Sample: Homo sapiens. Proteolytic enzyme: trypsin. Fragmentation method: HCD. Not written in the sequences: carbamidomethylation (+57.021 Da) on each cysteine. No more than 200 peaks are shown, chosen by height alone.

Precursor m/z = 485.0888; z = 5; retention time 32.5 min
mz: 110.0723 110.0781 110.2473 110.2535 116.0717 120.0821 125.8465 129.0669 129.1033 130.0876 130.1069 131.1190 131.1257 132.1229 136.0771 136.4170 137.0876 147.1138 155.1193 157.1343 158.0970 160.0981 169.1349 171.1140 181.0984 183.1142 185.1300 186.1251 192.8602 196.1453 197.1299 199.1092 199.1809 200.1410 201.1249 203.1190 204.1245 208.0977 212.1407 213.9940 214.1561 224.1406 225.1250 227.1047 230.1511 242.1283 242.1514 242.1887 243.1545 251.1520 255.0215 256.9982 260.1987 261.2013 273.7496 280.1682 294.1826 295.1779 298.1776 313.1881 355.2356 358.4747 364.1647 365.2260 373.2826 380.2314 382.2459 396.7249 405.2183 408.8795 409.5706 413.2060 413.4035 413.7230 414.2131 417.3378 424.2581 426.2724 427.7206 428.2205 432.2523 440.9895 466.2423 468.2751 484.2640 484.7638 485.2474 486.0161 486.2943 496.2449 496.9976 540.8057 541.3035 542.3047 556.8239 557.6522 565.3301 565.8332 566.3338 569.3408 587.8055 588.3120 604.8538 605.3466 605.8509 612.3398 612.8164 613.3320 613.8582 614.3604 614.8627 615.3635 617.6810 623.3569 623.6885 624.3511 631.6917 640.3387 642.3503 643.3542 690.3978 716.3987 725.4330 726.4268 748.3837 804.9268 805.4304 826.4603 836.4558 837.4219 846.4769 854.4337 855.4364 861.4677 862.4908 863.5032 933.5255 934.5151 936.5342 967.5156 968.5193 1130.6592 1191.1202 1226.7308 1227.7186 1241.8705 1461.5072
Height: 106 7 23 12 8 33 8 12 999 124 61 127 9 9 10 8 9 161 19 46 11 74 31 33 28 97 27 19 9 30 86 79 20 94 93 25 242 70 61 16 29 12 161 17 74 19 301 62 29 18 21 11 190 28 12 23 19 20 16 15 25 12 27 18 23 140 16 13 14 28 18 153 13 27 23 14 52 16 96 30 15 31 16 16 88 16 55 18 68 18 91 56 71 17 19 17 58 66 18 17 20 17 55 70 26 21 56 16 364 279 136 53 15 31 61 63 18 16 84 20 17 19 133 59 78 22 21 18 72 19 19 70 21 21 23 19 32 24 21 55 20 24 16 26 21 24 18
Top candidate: IQIAKPTVDTKPPVAHTNHILK (confidence 99%)
Modified residues: none
Intensity explained: 54%
From protein: Sperm axonemal maintenance protein CFAP97D1 (CFAP97D1, B2RV13)
Species: Homo sapiens
Neutral mass: 2420.408 Da
Order not shown by the fragments: I1-Q2, P6-K11, P13-V14, T17-H19
Explained peaks: 110.0723: Imm-H, 129.1033: y1-H2O, 130.0876: y1-NH3, 130.1069: y1-H2O M+1, 147.1138: y1, 214.1561: a2, 224.1406: b2-H2O, 225.1250: b2-NH3, 242.1514: b2, 242.1887: y2-H2O, 243.1545: b2 M+1, 260.1987: y2, 261.2013: y2 M+1, 280.1682: PTV-H2O internal, 294.1826: PPV internal, 298.1776: PTV internal, 313.1881: QIA internal, 355.2356: b3, 373.2826: y3, 409.5706: y11^3, 413.2060: PTVD internal, 414.2131: PTVD internal M+1, 424.2581: TKPP internal, 426.2724: b4, 466.2423: TNHI internal, 556.8239: y10-NH3^2, 565.3301: y10^2, 565.8332: y10^2 M+1, 566.3338: y10^2 M+2, 604.8538: y11-H2O^2, 605.3466: y11-NH3^2, 605.8509: y11-NH3^2 M+1, 613.8582: y11^2, 614.3604: y11^2 M+1, 614.8627: y11^2 M+2, 615.3635: y11^2 M+3, 623.3569: y17^3, 623.6885: y17^3 M+1, 642.3503: PTVDTK internal, 643.3542: PTVDTK internal M+1, 725.4330: y6, 826.4603: y15-H2O^2, 862.4908: y7, 933.5255: y8, 934.5151: y17^2